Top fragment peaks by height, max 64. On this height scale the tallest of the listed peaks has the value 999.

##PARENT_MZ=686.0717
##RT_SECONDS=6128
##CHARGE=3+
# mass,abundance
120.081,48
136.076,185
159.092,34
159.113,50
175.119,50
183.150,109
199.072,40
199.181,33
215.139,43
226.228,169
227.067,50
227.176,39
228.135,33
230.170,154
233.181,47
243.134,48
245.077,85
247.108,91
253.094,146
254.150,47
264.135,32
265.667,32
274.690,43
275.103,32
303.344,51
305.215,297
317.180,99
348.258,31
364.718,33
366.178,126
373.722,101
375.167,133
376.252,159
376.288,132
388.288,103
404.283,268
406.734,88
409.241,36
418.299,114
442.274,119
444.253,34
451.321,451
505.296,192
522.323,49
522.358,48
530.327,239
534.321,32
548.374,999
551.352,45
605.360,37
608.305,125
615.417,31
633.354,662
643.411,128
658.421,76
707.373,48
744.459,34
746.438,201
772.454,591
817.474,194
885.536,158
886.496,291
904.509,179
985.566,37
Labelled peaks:
136.076  immonium Y
215.139  int(TL)
228.135  int(VQ)
274.690  y(2)++
305.215  intact tag
348.258  a(1)
376.252  b(1)
451.321  y(1)
505.296  b(2)
548.374  y(2)
605.360  a(3)
633.354  b(3)
746.438  b(4)
817.474  b(5)
886.496  b(6)-H2O
904.509  b(6)
985.566  b(7)-H2O
Top candidate: (tmtpro)-AEQLASVQYTLPK(tmtpro)
Posterior probability: 99%
Not ruled out: none close
PTMs: a TMTpro tag on the N-terminus and a TMTpro tag on K13
Monoisotopic mass: 2055.1861 Da
Mass error: +3.5 ppm
Cleavages seen: 8 of 12
Protein match: Tight junction protein ZO-1 (Tjp1, A0A0G2K2P5)
Residues: 580-592
Observed mass: 2055.193 Da
Order not fixed by the main ion series: V7-L11

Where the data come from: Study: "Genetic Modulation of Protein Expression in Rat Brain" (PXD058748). The biological source of the sample is Rattus norvegicus. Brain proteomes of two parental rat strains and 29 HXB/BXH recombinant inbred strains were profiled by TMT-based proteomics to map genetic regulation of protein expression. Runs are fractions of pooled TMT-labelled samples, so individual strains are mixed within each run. Recorded for this sample: material: whole brain. The protease here was trypsin. The fragmentation method was HCD, and the measurements were made on Orbitrap Fusion.